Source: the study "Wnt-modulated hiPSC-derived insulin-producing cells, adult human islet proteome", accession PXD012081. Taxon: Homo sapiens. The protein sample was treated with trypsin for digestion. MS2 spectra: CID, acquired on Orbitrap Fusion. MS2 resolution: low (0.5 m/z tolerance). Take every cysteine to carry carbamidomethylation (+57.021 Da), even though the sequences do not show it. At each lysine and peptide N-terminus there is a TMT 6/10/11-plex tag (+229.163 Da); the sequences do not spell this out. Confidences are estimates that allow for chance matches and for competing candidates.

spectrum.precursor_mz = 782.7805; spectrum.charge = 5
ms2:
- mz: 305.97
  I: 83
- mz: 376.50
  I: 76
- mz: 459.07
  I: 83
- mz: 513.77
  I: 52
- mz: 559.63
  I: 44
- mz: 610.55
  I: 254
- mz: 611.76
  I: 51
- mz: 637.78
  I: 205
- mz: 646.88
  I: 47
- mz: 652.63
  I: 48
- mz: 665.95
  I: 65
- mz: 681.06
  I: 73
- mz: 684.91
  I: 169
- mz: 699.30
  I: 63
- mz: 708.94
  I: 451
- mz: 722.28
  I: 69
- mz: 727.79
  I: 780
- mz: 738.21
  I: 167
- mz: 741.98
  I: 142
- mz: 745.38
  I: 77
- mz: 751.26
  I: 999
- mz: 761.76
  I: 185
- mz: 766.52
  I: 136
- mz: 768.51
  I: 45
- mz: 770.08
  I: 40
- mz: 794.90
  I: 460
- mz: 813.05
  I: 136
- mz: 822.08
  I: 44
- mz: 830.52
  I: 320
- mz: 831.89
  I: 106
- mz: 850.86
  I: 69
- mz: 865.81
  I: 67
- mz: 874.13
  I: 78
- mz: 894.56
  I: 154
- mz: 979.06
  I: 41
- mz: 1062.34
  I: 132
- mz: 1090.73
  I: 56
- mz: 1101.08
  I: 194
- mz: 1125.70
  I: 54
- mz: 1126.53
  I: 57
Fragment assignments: y_3^2+ = 305.97; b_4^2+ = 459.07; y_3 = 610.55; b_8^2+ = 637.78; y_10^2+ = 681.06; b_19^3+ = 684.91; b_21^3+ = 727.79; y_12^2+ = 738.21; b_22^3+ = 751.26; y_13^2+ or y_26-18^3+ = 766.52; b_10^2+ = 770.08; y_14^2+ = 794.90; b_25^3+ = 813.05; y_15^2+ = 830.52; b_26^3+ = 831.89; y_16^2+ = 865.81; y_17^2+ = 894.56; b_20^2+ = 1062.34; b_21^2+ = 1090.73; y_24^2+ or b_34^3+ = 1101.08
Top candidate: LKTDNAGDQHGGGGGGGGGAGAAGGGGGGENYDDPHK (99%)
Modifications: only the fixed ones; Formula: C152[13C]12H252N49[15N]3O59; Error: +0.8 ppm; Precursor neutral mass: 3908.866 Da